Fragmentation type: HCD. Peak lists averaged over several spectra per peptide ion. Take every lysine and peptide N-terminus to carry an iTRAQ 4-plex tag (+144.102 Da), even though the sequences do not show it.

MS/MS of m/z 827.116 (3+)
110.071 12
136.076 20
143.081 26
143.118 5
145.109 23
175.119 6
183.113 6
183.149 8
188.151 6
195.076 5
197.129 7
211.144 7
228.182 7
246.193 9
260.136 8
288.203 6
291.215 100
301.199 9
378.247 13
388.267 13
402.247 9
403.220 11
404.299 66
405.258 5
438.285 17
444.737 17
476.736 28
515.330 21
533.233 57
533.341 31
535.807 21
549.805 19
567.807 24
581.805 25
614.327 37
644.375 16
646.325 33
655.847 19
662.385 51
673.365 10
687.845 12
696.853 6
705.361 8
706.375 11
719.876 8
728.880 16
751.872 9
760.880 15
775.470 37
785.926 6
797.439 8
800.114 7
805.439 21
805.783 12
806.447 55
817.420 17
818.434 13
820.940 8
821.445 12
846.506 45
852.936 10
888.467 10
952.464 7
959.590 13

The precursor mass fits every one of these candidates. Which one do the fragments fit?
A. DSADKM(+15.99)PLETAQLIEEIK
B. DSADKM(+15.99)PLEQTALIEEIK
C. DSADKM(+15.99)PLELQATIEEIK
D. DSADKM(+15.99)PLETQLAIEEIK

D - DSADKM(+15.99)PLETQLAIEEIK.

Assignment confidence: firm, 99%
What each peak is:
y1	291.22
y2	404.30
b4	533.23
y4	662.39
y6	846.51
y5	775.47
b9^2+	646.33
y3	533.34
b6^2+	476.74
b8^2+	581.81
cleaved tag	145.11
y3-18	515.33
b12^2+	817.42
y4-18	644.38
b11^2+	760.88
y7	959.59
precursor-64^3+	805.78
precursor-17^3+	821.45
b10-18^2+	687.85
b5^2+	403.22
b13^2+	852.94
b6-64	888.47
b11-18^2+	751.87
internal PL-28	183.15
b1	260.14
b6	952.46
internal PL	211.14
b10^2+	696.85